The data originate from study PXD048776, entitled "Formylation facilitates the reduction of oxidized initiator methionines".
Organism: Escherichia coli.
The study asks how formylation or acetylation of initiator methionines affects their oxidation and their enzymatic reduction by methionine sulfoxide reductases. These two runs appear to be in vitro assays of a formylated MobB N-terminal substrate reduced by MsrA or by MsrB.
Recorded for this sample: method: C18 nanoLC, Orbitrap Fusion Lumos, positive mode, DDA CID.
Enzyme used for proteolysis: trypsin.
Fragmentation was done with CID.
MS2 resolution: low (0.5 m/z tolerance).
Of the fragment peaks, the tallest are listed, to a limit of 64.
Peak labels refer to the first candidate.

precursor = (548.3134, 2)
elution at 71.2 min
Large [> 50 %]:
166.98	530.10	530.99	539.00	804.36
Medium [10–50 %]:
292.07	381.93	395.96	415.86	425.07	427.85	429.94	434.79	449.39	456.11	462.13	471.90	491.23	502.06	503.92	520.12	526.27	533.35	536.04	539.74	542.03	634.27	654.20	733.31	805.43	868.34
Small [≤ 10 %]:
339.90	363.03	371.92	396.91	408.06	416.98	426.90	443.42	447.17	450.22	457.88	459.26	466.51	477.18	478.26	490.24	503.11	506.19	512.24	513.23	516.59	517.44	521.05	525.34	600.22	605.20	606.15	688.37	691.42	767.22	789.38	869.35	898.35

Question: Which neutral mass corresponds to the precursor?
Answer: (m/z − 1.00728) × 2 = 1094.612 Da.

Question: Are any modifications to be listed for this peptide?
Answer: None.

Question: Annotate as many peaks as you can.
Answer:
292.07	b(2)
363.03	b(3)
408.06	y(4)
462.13	b(4)
539.00	parent-H2O++
634.27	y(6)
688.37	b(6)
733.31	y(7)
804.36	y(8)
805.43	y(8) M+1

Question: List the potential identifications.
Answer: YQAVIIGFGK, 99%

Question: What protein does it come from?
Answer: Probable pyridine nucleotide-disulfide oxidoreductase RclA (rclA, P77212), residues 4 to 13.